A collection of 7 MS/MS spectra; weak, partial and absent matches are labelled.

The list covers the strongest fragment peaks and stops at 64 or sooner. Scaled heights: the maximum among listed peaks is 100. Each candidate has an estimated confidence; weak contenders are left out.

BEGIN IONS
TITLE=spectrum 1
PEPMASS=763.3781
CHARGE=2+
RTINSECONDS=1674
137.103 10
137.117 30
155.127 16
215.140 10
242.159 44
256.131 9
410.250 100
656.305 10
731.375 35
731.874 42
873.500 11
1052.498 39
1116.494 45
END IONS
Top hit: LTDC[+57.0215]VVM[+15.9949]R[+10.0083]DPASK[+8.0142]
Est. probability: 75%
Observed mass: 1524.742 Da
Fragment ions:
y1-H2O+ 137.117
y1+ 155.127
b2+ 215.140
y2+ 242.159
int PAS 256.131
y4+ 410.250
y11++ 656.305
p-CH4SO++ 731.375
p-CH4SO++ M+1 731.874
b9+ 1116.494

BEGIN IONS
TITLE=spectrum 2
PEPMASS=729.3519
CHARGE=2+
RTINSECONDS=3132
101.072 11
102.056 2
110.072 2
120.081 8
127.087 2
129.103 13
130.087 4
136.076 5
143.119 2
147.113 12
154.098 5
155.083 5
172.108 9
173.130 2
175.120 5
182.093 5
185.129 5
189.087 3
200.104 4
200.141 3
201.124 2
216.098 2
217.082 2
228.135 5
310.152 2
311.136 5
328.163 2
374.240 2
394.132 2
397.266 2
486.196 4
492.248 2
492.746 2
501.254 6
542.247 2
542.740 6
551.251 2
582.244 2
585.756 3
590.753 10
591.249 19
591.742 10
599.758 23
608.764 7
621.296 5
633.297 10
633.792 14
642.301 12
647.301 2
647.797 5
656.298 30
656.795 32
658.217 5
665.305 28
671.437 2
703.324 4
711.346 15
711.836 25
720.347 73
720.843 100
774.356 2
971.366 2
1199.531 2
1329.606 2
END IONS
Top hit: QAQEYEALLNIK plus a calcium ion in place of two protons (+37.947 Da), site not determined
Est. probability: 75%
Observed mass: 1456.689 Da
Fragment ions:
a1+ 101.072
imm(E) 102.056
y1-H2O+ 129.103
y1-NH3+ 130.087
imm(Y) 136.076
y1+ 147.113
a2+ 172.108
b2-H2O+ 182.093
int AL 185.129
b2+ 200.104
int LN-CO 200.141
int LN 228.135
b3-H2O+ 310.152
b3-NH3+ 311.136
b3+ 328.163
y3+ 374.240
y10-NH3++ 621.296
b5+ 658.217
y6+ 671.437
p-H2O++ 720.347
p-NH3++ 720.843
b8+ 971.366

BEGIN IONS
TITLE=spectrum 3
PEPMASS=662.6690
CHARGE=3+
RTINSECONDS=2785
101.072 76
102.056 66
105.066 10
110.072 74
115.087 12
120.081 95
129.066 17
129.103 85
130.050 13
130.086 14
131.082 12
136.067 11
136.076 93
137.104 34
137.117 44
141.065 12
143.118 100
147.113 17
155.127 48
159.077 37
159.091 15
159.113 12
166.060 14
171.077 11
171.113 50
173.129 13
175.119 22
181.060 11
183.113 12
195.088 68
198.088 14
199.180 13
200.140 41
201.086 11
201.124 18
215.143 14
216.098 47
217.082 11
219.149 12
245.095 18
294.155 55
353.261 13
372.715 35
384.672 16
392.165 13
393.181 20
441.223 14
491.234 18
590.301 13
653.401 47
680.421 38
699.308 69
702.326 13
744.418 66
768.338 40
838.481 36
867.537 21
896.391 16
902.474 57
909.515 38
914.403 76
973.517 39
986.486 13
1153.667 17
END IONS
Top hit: GHVFEESQVAGTPM[+15.9949]FVVK[+8.0142]
Est. probability: 99%
Mods: oxidation on M14 and a heavy SILAC label on K18 | Chemical formula: C83[13C]6H136N20[15N]2O27S | Share of listed intensity explained: 50% | Bond coverage: 10 of 17 | Observed mass: 1984.985 Da
Fragment ions:
imm(Q) 101.072
imm(E) 102.056
imm(H) 110.072
imm(F) 120.081
y1-H2O+ 137.117
y1+ 155.127
b2+ 195.088
b3+ 294.155
y3+ 353.261
y6++ 372.715
b7-H2O++ 384.672
int PM[+15.9949]F 392.165
b4+ 441.223
int PM[+15.9949]FV 491.234
int PM[+15.9949]FVV 590.301
y6-CH4SO+ 680.421
b6+ 699.308
y6+ 744.418
b7-H2O+ 768.338
b8-H2O+ 896.391
y8+ 902.474
b8+ 914.403
y9+ 973.517

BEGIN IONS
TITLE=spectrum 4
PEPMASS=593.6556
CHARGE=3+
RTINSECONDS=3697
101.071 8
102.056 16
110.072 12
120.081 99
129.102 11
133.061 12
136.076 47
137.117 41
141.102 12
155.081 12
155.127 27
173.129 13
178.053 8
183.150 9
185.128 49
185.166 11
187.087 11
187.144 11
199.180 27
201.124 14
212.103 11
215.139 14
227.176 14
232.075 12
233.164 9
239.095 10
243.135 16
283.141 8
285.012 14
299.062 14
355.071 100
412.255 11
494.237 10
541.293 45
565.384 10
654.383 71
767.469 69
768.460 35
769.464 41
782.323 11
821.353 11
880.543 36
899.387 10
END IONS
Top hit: AC[+57.0215]ANPAAGSVILLENLR[+10.0083]
Est. probability: 90%
Mods: carbamidomethylation on C2 and a heavy SILAC label on R17 | Chemical formula: C69[13C]6H129N19[15N]4O24S | Share of listed intensity explained: 33% | Bond coverage: 7 of 16 | Observed mass: 1777.945 Da
Fragment ions:
imm(E) 102.056
y1+ 185.128
b2+ 232.075
int ANP 283.141
y3+ 412.255
y4+ 541.293
y5+ 654.383
y6+ 767.469
b9-H2O+ 782.323
y7+ 880.543
b10+ 899.387

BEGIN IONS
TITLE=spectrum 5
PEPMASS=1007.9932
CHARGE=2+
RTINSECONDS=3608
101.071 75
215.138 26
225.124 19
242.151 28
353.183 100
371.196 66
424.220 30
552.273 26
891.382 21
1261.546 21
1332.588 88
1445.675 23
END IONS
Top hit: ELQAQIAELQEDFESEK[+8.0142]
Est. probability: 90%
Mods: a heavy SILAC label on K17 | Chemical formula: C80[13C]6H135N19[15N]2O34 | Share of listed intensity explained: 95% | Bond coverage: 5 of 16 | Observed mass: 2013.972 Da
Fragment ions:
imm(Q) 101.071
a2+ 215.138
b2-H2O+ 225.124
b3-H2O+ 353.183
b3+ 371.196
b4-H2O+ 424.220
b5-H2O+ 552.273
y7+ 891.382
y10+ 1261.546
y11+ 1332.588
y12+ 1445.675

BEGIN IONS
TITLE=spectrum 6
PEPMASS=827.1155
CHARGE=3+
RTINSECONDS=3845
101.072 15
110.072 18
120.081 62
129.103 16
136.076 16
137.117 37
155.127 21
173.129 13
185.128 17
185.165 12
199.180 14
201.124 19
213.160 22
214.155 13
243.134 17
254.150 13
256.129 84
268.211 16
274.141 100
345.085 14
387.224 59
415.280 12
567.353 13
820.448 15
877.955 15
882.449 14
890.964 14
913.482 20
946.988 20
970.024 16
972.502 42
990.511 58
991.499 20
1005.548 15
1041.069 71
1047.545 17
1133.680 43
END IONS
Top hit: SSVLIAQQTDTSDPEK[+8.0142]VVSAFLK[+8.0142]
Est. probability: 90%
Mods: a heavy SILAC label on K16 and a heavy SILAC label on K23 | Chemical formula: C96[13C]12H179N23[15N]4O38 | Share of listed intensity explained: 60% | Bond coverage: 8 of 22 | Observed mass: 2478.325 Da
Fragment ions:
imm(Q) 101.072
imm(F) 120.081
y1-H2O+ 137.117
y1+ 155.127
int IA 185.128
int VL-CO 185.165
int VL 213.160
b3-H2O+ 256.129
y2+ 268.211
b3+ 274.141
b4+ 387.224
y3+ 415.280
y10++ 567.353
y16-NH3++ 882.449
y16++ 890.964
y18++ 990.511
y10+ 1133.680

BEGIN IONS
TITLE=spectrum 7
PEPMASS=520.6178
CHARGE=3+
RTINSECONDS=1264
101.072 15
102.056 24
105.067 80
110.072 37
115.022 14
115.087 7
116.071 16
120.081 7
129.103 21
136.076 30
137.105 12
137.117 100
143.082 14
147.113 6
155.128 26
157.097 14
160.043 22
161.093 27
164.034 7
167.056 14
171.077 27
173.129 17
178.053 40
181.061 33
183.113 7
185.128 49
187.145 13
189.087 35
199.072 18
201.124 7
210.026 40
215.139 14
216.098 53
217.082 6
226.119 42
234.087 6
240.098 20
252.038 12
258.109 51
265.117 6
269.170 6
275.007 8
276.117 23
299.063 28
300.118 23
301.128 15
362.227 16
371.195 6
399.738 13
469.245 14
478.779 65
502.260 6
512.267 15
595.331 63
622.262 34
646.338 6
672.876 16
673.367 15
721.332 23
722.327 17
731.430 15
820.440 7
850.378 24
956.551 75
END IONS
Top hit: SQTSSIPQK[+8.0142]PQTNK[+8.0142]
Est. probability: 80%
Observed mass: 1558.832 Da
Fragment ions:
imm(Q) 101.072
y1-H2O+ 137.117
y1+ 155.128
b2-NH3+ 199.072
b2+ 216.098
int TSS-H2O 258.109
y2+ 269.170
int TSS 276.117
b3-NH3+ 300.118
int PQK[+8.0142] 362.227
y8++ 478.779
y5+ 595.331
b12++ 646.338
y12++ 672.876
y6+ 731.430
y8+ 956.551

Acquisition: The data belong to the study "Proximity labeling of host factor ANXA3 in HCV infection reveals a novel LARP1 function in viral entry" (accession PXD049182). The study looks for host proteins near annexin A3 (ANXA3) in hepatitis C virus-infected hepatoma cells, using BioID2 proximity labeling with SILAC quantification. ANXA3-BioID2 or BioID2-only cells, HCV-infected or uninfected, were biotin-labeled. Conditions of this sample: organism: Homo sapiens; hepatitis C virus; strain: Huh7.5; material: cell lysate streptavidin pull-down; extract: biotinylated proteins, streptavidin enrichment, in-gel trypsin digest. The proteins had been digested by trypsin. Mass spectrometer Q Exactive, fragmentation HCD.